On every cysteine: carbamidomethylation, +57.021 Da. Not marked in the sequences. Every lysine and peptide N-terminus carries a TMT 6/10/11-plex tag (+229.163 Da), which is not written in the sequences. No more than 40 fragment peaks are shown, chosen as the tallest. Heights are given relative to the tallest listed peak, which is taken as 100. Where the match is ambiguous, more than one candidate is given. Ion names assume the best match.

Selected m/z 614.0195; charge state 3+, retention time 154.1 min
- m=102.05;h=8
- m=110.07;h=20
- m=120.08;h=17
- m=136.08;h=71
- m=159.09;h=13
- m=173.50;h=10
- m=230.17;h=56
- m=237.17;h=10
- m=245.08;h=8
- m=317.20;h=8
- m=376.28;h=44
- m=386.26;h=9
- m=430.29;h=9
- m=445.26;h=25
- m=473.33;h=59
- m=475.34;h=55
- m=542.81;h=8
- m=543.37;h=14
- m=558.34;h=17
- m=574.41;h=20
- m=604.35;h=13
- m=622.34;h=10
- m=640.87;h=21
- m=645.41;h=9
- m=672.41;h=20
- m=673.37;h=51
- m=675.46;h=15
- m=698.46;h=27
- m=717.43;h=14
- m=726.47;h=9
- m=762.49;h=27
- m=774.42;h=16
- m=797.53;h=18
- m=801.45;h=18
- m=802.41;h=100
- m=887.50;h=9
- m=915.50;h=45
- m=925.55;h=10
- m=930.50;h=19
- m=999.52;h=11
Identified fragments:
475.34: y2
574.41: y3
675.46: y4
762.49: y5
925.55: y6
317.20: b1
445.26: b2
558.34: b3
673.37: b4
802.41: b5
915.50: b6
774.42: a5
887.50: a6
245.08: int. DE
645.41: int. STVK
102.05: imm E
136.08: imm Y
230.17: tag ion
Proposed peptide: SQIDELYSTVKV
Confidence in the match: 99%
Close rivals: none
Molecular formula: C77[13C]8H140N16[15N]2O26 | Monoisotopic mass: 1839.0395 Da | Bonds covered: 10 of 11 | From protein: Long-chain-fatty-acid--CoA ligase (ACSL1, A0A0B8S0C6) | Residues: 688-699 | Protein's organism: Sus scrofa | Observed mass: 1839.037 Da | Stretches of unproven order: K11-V12

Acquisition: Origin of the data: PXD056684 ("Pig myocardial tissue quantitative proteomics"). Derived from Sus scrofa domesticus. Recorded for this sample: strain: Large White; material: myocardial tissue. Protease for the digest: trypsin. Setup: Orbitrap Fusion, HCD.